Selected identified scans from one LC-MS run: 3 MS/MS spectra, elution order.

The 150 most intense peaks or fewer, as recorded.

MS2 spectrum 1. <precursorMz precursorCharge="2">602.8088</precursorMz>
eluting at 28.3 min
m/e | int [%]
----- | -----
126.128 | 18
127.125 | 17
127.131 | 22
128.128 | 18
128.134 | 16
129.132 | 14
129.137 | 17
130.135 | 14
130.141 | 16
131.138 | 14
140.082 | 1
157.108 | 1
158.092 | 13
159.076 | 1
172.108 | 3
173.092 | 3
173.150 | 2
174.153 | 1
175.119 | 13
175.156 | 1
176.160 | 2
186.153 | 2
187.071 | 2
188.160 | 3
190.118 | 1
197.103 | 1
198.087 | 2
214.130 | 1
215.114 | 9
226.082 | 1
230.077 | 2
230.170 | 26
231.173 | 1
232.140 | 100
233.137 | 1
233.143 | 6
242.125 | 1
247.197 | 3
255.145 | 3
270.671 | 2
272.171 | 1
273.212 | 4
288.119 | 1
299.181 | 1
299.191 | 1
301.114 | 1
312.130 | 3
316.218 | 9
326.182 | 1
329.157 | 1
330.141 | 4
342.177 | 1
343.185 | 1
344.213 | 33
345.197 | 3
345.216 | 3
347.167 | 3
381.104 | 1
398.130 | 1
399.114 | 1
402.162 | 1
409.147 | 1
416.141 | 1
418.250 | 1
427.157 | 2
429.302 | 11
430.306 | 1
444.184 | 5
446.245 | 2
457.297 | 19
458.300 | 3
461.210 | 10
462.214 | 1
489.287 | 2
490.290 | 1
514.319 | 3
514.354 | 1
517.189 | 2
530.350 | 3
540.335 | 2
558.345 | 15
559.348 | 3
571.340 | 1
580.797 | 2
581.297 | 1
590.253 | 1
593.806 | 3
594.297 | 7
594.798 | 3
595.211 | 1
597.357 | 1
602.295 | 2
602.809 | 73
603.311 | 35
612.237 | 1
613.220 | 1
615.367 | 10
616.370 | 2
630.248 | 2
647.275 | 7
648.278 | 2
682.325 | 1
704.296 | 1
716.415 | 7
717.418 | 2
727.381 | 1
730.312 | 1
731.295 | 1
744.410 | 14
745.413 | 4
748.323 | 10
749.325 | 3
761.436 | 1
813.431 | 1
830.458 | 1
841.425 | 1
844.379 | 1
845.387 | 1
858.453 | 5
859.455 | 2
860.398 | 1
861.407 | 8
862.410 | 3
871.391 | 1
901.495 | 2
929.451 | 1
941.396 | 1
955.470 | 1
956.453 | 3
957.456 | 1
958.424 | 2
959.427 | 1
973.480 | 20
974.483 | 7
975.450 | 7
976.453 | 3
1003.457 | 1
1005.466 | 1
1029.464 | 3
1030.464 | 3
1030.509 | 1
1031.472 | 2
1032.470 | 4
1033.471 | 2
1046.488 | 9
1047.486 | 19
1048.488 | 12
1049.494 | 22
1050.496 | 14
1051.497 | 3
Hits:
1. [TMT6plex]-NLTGENDGR [99%]
Error: -1.3 ppm
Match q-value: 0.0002
Measured neutral mass: 1203.603 Da
Explained peaks: [(175.119, "y1"), (232.140, "y2"), (347.167, "y3"), (461.210, "y4"), (590.253, "y5"), (647.275, "y6"), (748.323, "y7"), (861.407, "y8"), (344.213, "b1"), (457.297, "b2"), (558.345, "b3"), (615.367, "b4"), (744.410, "b5"), (858.453, "b6"), (973.480, "b7"), (1030.509, "b8"), (157.108, "y1-H2O"), (158.092, "y1-NH3"), (214.130, "y2-H2O"), (215.114, "y2-NH3"), (329.157, "y3-H2O"), (330.141, "y3-NH3"), (444.184, "y4-NH3"), (630.248, "y6-NH3"), (730.312, "y7-H2O"), (731.295, "y7-NH3"), (844.379, "y8-NH3"), (540.335, "b3-H2O"), (597.357, "b4-H2O"), (727.381, "b5-NH3"), (841.425, "b6-NH3"), (955.470, "b7-H2O"), (956.453, "b7-NH3"), (316.218, "a1"), (429.302, "a2"), (530.350, "a3"), (716.415, "a5"), (830.458, "a6"), (593.806, "precursor-H2O^2+"), (594.297, "precursor-NH3^2+"), (602.809, "precursor^2+"), (159.076, "internal TG"), (187.071, "internal GE"), (230.077, "internal ND"), (288.119, "internal TGE"), (301.114, "internal GEN"), (402.162, "internal TGEN"), (416.141, "internal GEND"), (230.170, "intact tag"), (126.128, "tag reporter"), (127.125, "tag reporter"), (127.131, "tag reporter"), (128.128, "tag reporter"), (128.134, "tag reporter"), (129.132, "tag reporter"), (129.137, "tag reporter"), (130.135, "tag reporter"), (130.141, "tag reporter"), (131.138, "tag reporter"), (231.173, "intact tag isotope"), (233.143, "y2 isotope"), (345.216, "b1 isotope"), (430.306, "a2 isotope"), (458.300, "b2 isotope"), (462.214, "y4 isotope"), (559.348, "b3 isotope"), (594.798, "precursor-NH3^2+ isotope"), (603.311, "precursor^2+ isotope"), (616.370, "b4 isotope"), (648.278, "y6 isotope"), (717.418, "a5 isotope"), (745.413, "b5 isotope"), (749.325, "y7 isotope"), (859.455, "b6 isotope"), (862.410, "y8 isotope"), (957.456, "b7-NH3 isotope"), (974.483, "b7 isotope")]

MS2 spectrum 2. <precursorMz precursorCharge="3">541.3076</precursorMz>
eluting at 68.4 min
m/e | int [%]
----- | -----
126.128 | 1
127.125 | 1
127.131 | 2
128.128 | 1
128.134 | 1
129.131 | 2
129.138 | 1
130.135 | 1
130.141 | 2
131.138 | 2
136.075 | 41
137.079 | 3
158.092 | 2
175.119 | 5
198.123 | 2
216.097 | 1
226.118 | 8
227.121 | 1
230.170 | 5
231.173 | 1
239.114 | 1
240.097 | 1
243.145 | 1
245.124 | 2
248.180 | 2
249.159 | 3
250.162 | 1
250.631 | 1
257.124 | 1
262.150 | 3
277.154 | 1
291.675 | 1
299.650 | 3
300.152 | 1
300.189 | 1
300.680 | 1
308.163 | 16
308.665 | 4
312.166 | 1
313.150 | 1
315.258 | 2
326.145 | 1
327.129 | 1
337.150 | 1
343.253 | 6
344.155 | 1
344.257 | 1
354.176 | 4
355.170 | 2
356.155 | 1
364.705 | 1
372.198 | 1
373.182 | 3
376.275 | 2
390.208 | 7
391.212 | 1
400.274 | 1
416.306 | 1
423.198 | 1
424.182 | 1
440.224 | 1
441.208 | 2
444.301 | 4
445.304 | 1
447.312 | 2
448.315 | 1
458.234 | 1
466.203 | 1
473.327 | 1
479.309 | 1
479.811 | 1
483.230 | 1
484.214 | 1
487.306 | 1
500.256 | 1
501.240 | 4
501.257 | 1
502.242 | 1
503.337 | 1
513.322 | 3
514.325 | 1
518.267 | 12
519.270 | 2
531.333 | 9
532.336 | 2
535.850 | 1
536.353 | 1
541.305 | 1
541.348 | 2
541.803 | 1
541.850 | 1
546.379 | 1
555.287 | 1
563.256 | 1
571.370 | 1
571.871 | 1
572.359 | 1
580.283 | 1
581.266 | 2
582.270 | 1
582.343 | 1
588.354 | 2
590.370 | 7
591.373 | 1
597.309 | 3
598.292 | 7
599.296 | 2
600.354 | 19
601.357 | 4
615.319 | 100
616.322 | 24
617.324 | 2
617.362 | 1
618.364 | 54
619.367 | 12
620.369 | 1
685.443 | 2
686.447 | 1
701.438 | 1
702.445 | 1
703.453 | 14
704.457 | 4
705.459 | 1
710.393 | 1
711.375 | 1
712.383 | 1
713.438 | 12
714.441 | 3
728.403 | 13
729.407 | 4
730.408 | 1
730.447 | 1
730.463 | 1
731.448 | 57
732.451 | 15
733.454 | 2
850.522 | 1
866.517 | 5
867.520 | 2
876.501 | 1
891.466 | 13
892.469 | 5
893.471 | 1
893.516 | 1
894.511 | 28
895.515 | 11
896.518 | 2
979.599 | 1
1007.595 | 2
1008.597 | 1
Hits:
1. [TMT6plex]-LTSSIYLPQQSR [99%]
Error: -1.7 ppm
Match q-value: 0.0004
Source protein: Rabconnectin-3B, isoform A (Rbcn-3B, Q9W543)
Protein positions: 406-417
Protein's organism: Drosophila melanogaster
Measured neutral mass: 1620.901 Da
Explained peaks: [(175.119, "y1"), (262.150, "y2"), (390.208, "y3"), (518.267, "y4"), (615.319, "y5"), (308.163, "y5^2+"), (728.403, "y6"), (364.705, "y6^2+"), (891.466, "y7"), (343.253, "b1"), (444.301, "b2"), (531.333, "b3"), (618.364, "b4"), (731.448, "b5"), (894.511, "b6"), (1007.595, "b7"), (158.092, "y1-NH3"), (245.124, "y2-NH3"), (372.198, "y3-H2O"), (373.182, "y3-NH3"), (500.256, "y4-H2O"), (501.240, "y4-NH3"), (250.631, "y4-H2O^2+"), (597.309, "y5-H2O"), (598.292, "y5-NH3"), (299.650, "y5-NH3^2+"), (710.393, "y6-H2O"), (711.375, "y6-NH3"), (513.322, "b3-H2O"), (600.354, "b4-H2O"), (713.438, "b5-H2O"), (876.501, "b6-H2O"), (315.258, "a1"), (416.306, "a2"), (503.337, "a3"), (590.370, "a4"), (703.453, "a5"), (866.517, "a6"), (979.599, "a7"), (541.305, "precursor^3+"), (198.123, "internal PQ-CO"), (216.097, "internal QS"), (226.118, "internal PQ"), (249.159, "internal IY-CO"), (257.124, "internal QQ"), (277.154, "internal IY"), (326.145, "internal QQS-H2O"), (344.155, "internal QQS"), (354.176, "internal PQQ"), (441.208, "internal PQQS"), (136.075, "imm Y"), (230.170, "intact tag"), (126.128, "tag reporter"), (127.125, "tag reporter"), (127.131, "tag reporter"), (128.128, "tag reporter"), (128.134, "tag reporter"), (129.131, "tag reporter"), (129.138, "tag reporter"), (130.135, "tag reporter"), (130.141, "tag reporter"), (131.138, "tag reporter"), (137.079, "imm Y isotope"), (227.121, "internal PQ isotope"), (231.173, "intact tag isotope"), (250.162, "internal IY-CO isotope"), (300.152, "y5-NH3^2+ isotope"), (308.665, "y5^2+ isotope"), (344.257, "b1 isotope"), (391.212, "y3 isotope"), (445.304, "b2 isotope"), (501.257, "y4-H2O isotope"), (502.242, "y4-NH3 isotope"), (514.325, "b3-H2O isotope"), (519.270, "y4 isotope"), (532.336, "b3 isotope"), (591.373, "a4 isotope"), (599.296, "y5-NH3 isotope"), (601.357, "b4-H2O isotope"), (616.322, "y5 isotope"), (617.324, "y5 2nd isotope"), (619.367, "b4 isotope"), (620.369, "b4 2nd isotope"), (704.457, "a5 isotope"), (705.459, "a5 2nd isotope"), (712.383, "y6-NH3 isotope"), (714.441, "b5-H2O isotope"), (729.407, "y6 isotope"), (730.408, "y6 2nd isotope"), (732.451, "b5 isotope"), (733.454, "b5 2nd isotope"), (867.520, "a6 isotope"), (892.469, "y7 isotope"), (893.471, "y7 2nd isotope"), (895.515, "b6 isotope"), (896.518, "b6 2nd isotope"), (1008.597, "b7 isotope")]

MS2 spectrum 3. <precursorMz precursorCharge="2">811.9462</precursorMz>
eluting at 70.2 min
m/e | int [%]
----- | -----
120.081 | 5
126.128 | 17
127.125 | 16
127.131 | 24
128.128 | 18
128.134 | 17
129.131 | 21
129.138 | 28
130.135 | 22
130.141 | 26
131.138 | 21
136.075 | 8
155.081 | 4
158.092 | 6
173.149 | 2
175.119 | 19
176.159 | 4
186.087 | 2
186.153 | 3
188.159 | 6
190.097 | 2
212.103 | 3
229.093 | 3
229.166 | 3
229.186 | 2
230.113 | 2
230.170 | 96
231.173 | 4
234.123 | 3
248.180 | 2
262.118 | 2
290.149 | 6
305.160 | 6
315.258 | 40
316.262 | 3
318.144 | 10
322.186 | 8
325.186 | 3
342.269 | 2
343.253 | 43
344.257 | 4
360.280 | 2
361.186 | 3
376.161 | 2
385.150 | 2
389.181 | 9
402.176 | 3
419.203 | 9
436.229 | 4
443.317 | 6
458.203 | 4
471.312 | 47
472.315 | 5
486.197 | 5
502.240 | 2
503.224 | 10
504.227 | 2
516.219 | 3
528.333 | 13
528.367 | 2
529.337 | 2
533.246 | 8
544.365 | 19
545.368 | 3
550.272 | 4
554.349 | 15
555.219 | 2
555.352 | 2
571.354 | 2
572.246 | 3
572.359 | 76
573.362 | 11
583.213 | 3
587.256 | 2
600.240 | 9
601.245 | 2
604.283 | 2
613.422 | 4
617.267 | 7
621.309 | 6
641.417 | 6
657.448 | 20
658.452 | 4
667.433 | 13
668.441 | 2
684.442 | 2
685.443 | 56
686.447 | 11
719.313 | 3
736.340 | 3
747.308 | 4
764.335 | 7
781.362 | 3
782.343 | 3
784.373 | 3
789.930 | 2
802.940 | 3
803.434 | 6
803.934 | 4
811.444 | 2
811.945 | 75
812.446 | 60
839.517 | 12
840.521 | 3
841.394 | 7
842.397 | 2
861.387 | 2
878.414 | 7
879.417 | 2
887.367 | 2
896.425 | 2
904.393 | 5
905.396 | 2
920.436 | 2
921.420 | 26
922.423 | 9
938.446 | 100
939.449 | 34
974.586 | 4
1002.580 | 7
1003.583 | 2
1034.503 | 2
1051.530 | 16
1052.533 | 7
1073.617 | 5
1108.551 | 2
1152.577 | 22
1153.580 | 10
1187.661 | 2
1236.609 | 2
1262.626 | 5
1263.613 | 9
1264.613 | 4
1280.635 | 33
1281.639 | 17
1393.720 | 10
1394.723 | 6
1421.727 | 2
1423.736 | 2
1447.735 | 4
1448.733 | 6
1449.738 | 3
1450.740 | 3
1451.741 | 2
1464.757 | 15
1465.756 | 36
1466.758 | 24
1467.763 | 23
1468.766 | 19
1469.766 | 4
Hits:
1. [TMT6plex]-IQTIPGYANNFR [99%]
Error: -0.1 ppm
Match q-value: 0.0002
Source protein: Phosphate carrier protein, mitochondrial (Mpcp2, Q9XZE4)
Protein positions: 187-198
Protein's organism: Drosophila melanogaster
Measured neutral mass: 1621.878 Da
Explained peaks: [(175.119, "y1"), (322.186, "y2"), (436.229, "y3"), (550.272, "y4"), (621.309, "y5"), (784.373, "y6"), (841.394, "y7"), (938.446, "y8"), (1051.530, "y9"), (1152.577, "y10"), (1280.635, "y11"), (343.253, "b1"), (471.312, "b2"), (572.359, "b3"), (685.443, "b4"), (839.517, "b6"), (1002.580, "b7"), (1073.617, "b8"), (1187.661, "b9"), (158.092, "y1-NH3"), (305.160, "y2-NH3"), (419.203, "y3-NH3"), (533.246, "y4-NH3"), (604.283, "y5-NH3"), (921.420, "y8-NH3"), (1034.503, "y9-NH3"), (1262.626, "y11-H2O"), (1263.613, "y11-NH3"), (554.349, "b3-H2O"), (667.433, "b4-H2O"), (315.258, "a1"), (443.317, "a2"), (544.365, "a3"), (657.448, "a4"), (974.586, "a7"), (802.940, "precursor-H2O^2+"), (803.434, "precursor-NH3^2+"), (811.945, "precursor^2+"), (155.081, "internal PG"), (186.087, "internal AN"), (212.103, "internal QT-H2O"), (229.093, "internal NN"), (230.113, "internal QT"), (234.123, "internal NF-CO"), (262.118, "internal NF"), (318.144, "internal PGY"), (376.161, "internal NNF"), (389.181, "internal PGYA"), (503.224, "internal PGYAN"), (617.267, "internal PGYANN"), (120.081, "imm F"), (136.075, "imm Y"), (230.170, "intact tag"), (126.128, "tag reporter"), (127.125, "tag reporter"), (127.131, "tag reporter"), (128.128, "tag reporter"), (128.134, "tag reporter"), (129.131, "tag reporter"), (129.138, "tag reporter"), (130.135, "tag reporter"), (130.141, "tag reporter"), (131.138, "tag reporter"), (231.173, "intact tag isotope"), (316.262, "a1 isotope"), (344.257, "b1 isotope"), (472.315, "b2 isotope"), (504.227, "internal PGYAN isotope"), (545.368, "a3 isotope"), (555.352, "b3-H2O isotope"), (573.362, "b3 isotope"), (658.452, "a4 isotope"), (668.441, "b4-H2O isotope"), (686.447, "b4 isotope"), (803.934, "precursor-NH3^2+ isotope"), (812.446, "precursor^2+ isotope"), (840.521, "b6 isotope"), (842.397, "y7 isotope"), (922.423, "y8-NH3 isotope"), (939.449, "y8 isotope"), (1003.583, "b7 isotope"), (1052.533, "y9 isotope"), (1153.580, "y10 isotope"), (1264.613, "y11-NH3 isotope"), (1281.639, "y11 isotope")]

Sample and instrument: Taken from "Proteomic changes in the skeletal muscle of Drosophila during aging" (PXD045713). Sample organism: Drosophila melanogaster. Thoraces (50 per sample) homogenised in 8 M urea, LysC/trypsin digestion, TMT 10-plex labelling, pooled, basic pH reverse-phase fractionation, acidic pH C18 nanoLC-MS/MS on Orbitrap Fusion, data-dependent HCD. Sample details: run type: fraction series; strain: w1118; material: thorax (skeletal muscle), male; mixed conditions: age 1 week and 8 weeks; fraction: 5. The proteins had been digested by trypsin. For these measurements the instrument was Orbitrap Fusion and fragmentation was done by HCD.